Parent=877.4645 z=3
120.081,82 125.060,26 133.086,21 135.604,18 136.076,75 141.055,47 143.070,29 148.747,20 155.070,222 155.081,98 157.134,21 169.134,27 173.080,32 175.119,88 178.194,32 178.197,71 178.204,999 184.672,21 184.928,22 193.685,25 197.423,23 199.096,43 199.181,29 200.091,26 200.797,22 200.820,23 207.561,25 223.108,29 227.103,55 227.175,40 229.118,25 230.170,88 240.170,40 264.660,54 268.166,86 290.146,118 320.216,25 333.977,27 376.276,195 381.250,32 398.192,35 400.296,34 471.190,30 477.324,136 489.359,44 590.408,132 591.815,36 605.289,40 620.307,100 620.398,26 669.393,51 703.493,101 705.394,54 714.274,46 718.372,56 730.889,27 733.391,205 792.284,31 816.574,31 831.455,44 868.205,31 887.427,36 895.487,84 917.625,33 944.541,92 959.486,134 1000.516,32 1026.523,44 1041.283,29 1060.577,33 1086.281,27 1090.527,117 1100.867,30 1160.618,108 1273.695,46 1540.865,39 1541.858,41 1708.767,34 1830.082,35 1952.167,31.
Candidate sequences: {"[TMT6plex]-GWM[Oxidation]LPEMPGLITDILLSLDDR": "99%"}
Molecular formula: C115[13C]4H193N26[15N]O35S2
Theoretical neutral mass: 2629.3698 Da
Bond coverage: 12 of 20
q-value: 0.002
Stretches of unproven order: G1-M3, P5-E6, P8-L10, T12-D13, S17-D19
Annotation:
| m/z | ion |
|---|---|
| 175.119 | y1 |
| 230.170 | cleaved tag |
| 268.166 | int PGL |
| 290.146 | y2 |
| 381.250 | int PGLI |
| 605.289 | y5 |
| 620.307 | b3 |
| 669.393 | b4-CH4SO |
| 705.394 | a4 |
| 718.372 | y6 |
| 733.391 | b4 |
| 831.455 | y7 |
| 895.487 | b6-CH4SO |
| 944.541 | y8 |
| 959.486 | b6 |
| 1026.523 | b7-CH4SO |
| 1090.527 | b7 |
| 1160.618 | y10 |
| 1273.695 | y11 |
| 1540.865 | y14 |
| 1541.858 | y14 13C |

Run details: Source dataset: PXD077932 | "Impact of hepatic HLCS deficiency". Derived from Mus musculus. The sample: run type: fraction series; material: liver; genotype: Hlcs floxed; time: 24 h fasted; tmt mix: eGFP-injected control and iCre-injected Hlcs liver knockout; fraction: 12. Proteins were proteolysed with trypsin. Instrument and fragmentation method: Orbitrap Fusion Lumos, HCD.